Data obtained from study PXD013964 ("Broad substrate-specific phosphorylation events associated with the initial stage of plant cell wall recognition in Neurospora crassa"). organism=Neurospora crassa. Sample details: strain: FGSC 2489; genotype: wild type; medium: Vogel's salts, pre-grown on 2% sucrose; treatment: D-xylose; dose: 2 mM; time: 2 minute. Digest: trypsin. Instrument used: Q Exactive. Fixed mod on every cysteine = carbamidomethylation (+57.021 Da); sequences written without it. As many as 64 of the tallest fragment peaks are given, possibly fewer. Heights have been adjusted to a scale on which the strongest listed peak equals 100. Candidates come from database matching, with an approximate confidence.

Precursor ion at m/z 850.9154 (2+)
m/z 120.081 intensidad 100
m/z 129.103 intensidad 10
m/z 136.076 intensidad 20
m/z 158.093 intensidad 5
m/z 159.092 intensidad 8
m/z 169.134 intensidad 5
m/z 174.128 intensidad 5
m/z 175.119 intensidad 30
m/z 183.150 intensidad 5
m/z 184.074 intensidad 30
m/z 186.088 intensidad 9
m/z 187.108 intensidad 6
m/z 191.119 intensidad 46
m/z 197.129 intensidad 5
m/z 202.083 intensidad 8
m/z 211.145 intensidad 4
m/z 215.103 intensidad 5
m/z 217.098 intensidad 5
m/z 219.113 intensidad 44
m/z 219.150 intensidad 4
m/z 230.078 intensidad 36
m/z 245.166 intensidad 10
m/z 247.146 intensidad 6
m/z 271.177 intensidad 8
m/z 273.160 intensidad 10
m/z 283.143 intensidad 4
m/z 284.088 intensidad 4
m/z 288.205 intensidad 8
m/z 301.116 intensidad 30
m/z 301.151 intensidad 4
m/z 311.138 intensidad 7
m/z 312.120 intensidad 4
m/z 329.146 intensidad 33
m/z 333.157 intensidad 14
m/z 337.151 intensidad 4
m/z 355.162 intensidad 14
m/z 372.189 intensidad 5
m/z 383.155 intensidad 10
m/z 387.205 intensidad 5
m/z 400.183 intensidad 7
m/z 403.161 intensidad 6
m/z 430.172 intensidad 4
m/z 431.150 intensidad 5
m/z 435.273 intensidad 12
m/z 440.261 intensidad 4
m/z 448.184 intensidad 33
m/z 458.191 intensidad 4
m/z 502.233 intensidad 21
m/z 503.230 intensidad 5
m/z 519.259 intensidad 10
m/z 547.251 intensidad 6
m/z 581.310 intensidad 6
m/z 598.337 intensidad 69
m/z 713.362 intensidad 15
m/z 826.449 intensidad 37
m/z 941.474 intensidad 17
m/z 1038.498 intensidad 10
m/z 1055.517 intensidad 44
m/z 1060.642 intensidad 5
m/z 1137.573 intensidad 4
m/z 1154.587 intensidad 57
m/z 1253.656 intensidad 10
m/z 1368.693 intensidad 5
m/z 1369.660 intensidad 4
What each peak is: 175.119: y1 +R, 288.205: y2 +L, 435.273: y3 +F, 598.337: y4 +Y, 713.362: y5 +D, 826.449: y6 +L, 941.474: y7 +D, 1055.517: y8 +N, 1154.587: y9 +V, 1253.656: y10 +V, 1368.693: y11 +D, 219.113: b2 +FA, 333.157: b3 +N, 448.184: b4 +D, 547.251: b5 +V, 158.093: y1-NH3, 271.177: y2-NH3, 581.310: y4-NH3, 1038.498: y8-NH3, 519.259: y8-H2O²⁺, 430.172: b4-H2O, 191.119: a2, 186.088: internal AN, 187.108: internal DV-CO, 202.083: internal ND-CO, 215.103: internal DV, 230.078: internal ND, 283.143: internal YF-CO, 301.116: internal AND, 311.138: internal YF, 329.146: internal NDV, 400.183: internal ANDV, 458.191: internal NDLD, 120.081: immonium F, 136.076: immonium Y
Candidates, best first:
* FANDVVNDLDYFLR	99%
Elemental formula: C78H113N19O24 | Calculated mass: 1699.8206 Da | Error: -2.5 ppm | Intensity explained: 78% | Bonds covered: 12 of 13 | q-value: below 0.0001 | From protein: Nucleoporin NUP188 (NCU00199, Q7RXM6) | Protein positions: 1275-1288 | Taxon: Neurospora crassa | Order not shown by the fragments: F1-A2